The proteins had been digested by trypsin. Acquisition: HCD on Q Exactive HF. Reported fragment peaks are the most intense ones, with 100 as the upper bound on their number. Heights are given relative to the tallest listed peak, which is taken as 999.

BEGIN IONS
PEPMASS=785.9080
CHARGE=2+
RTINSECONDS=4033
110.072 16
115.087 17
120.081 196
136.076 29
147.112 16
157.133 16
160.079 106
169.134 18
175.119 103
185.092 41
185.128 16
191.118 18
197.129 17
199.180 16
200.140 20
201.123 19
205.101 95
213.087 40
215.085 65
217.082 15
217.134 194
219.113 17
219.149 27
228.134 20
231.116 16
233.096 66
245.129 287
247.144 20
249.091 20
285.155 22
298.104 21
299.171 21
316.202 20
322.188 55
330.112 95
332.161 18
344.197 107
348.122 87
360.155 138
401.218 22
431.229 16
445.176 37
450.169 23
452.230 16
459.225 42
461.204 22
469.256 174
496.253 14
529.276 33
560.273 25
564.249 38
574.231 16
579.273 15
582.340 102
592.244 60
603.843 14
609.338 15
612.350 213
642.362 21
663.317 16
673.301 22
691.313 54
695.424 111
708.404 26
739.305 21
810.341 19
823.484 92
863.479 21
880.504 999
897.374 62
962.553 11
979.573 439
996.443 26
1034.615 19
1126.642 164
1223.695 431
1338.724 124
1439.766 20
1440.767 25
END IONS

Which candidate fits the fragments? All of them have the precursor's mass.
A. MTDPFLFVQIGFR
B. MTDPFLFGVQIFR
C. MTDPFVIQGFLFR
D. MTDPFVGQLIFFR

Candidate D. b and y ion matches: 12 for A, 12 for B, 15 for C and 18 for D.

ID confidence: 99%
Marked peaks: [(120.081, "imm F"), (175.119, "y1"), (185.092, "int DP-CO"), (205.101, "a2"), (213.087, "int DP"), (215.085, "b2-H2O"), (217.082, "int TD"), (217.134, "int PF-CO"), (219.149, "int FV-CO"), (233.096, "b2"), (245.129, "int PF"), (247.144, "int FV"), (285.155, "int VGQ"), (299.171, "int GQL"), (322.188, "y2"), (330.112, "b3-H2O"), (344.197, "int PFV"), (348.122, "b3"), (360.155, "int DPF"), (401.218, "int PFVG"), (445.176, "b4"), (452.230, "y3-NH3"), (459.225, "int DPFV"), (461.204, "int TDPF"), (469.256, "y3"), (529.276, "int PFVGQ"), (564.249, "a5"), (574.231, "b5-H2O"), (582.340, "y4"), (592.244, "b5"), (603.843, "y10-NH3 2+"), (612.350, "y10 2+"), (642.362, "int PFVGQL"), (663.317, "a6"), (673.301, "b6-H2O"), (691.313, "b6"), (695.424, "y5"), (823.484, "y6"), (863.479, "y7-NH3"), (880.504, "y7"), (962.553, "y8-NH3"), (979.573, "y8"), (1126.642, "y9"), (1223.695, "y10"), (1338.724, "y11"), (1439.766, "y12"), (1440.767, "y12 13C")]